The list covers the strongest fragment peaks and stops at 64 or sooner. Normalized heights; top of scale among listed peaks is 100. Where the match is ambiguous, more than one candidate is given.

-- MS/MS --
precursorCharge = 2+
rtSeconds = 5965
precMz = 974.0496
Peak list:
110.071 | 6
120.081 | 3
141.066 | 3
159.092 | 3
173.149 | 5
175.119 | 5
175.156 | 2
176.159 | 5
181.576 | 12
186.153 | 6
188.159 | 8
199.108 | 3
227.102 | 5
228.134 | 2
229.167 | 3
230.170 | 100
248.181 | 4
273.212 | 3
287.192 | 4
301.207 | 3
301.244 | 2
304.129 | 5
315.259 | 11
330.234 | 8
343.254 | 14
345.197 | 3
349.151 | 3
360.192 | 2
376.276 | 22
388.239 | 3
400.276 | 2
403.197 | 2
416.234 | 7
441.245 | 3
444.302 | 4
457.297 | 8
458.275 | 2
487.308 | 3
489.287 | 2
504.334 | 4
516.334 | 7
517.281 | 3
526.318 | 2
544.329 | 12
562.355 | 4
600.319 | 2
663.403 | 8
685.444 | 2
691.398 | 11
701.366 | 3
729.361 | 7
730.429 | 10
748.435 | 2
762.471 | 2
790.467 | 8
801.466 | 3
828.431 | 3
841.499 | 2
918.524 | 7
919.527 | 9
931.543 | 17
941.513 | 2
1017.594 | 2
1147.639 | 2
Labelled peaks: 376.276 y1, 504.334 y2, 730.429 y4, 801.466 y5, 343.254 b1, 457.297 b2, 544.329 b3, 691.398 b4, 790.467 b5, 918.524 b6, 1017.594 b7, 487.308 y2-NH3, 526.318 b3-H2O, 315.259 a1, 516.334 a3, 663.403 a4, 762.471 a5, 349.151 int(NSF), 120.081 imm F, 230.170 cleaved tag, 919.527 b6 iso1
Plausible peptides:
1. (+229.16)-LNSFVQVEAPEQK(+229.16), 99%
Elemental formula: C82[13C]8H145N19[15N]2O26
Theoretical neutral mass: 1946.0879 Da
Explained intensity: 59%
Backbone bonds with an ion: 11 of 12
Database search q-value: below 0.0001
Protein match: Adenomatous polyposis coli protein (Apc, Q61315)
Location: 2724-2736
Precursor neutral mass: 1946.085 Da

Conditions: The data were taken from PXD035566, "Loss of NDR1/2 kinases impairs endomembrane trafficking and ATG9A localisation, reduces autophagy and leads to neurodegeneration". Source organism: Mus musculus. Hippocampus lysis, trypsin digestion, TMT 10-plex labelling, pooling, C18 cleanup, sequential TiO2/Fe-NTA phosphoenrichment (flow-through for total proteome), high-pH reversed-phase fractionation; DDA on Orbitrap Eclipse with HCD MS2 or SPS MS3. Experimental condition: strain: C57BL/6J background; material: hippocampus; time: postnatal day 20; extract: total proteome (phospho-enrichment flow-through), high-pH reversed-phase fraction; tmt mix: 5 control and 5 Ndr1/2 double knockout hippocampi; fraction: high-pH fraction 4. Enzyme: trypsin. Acquisition: HCD on Orbitrap Eclipse.